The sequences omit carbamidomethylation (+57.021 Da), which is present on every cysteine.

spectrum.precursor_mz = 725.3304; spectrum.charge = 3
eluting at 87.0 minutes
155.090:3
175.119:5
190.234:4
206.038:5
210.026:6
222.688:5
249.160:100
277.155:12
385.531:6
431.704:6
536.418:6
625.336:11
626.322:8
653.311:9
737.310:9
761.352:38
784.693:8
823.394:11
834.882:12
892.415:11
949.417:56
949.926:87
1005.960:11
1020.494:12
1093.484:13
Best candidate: YLDNFSEEREHESVTYR (prob. 99%)
Monoisotopic mass: 2172.9712 Da
Intensity explained: 75%
Protein match: Protein translocase subunit SecA (secA, O25475)
Residues: 799-815
Species: Helicobacter pylori
Fragment annotation: {"y(1)+": 175.119, "y(5)+": 625.336, "y(10)++": 653.311, "y(12)++": 761.352, "y(13)++": 834.882, "y(15)++": 949.417, "y(16)++": 1005.960, "b(2)+": 277.155, "a(2)+": 249.160, "y(15)++ isotope": 949.926}

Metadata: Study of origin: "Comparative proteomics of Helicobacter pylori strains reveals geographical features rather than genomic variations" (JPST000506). The sample: organism: Helicobacter pylori. The peptides result from digestion with trypsin.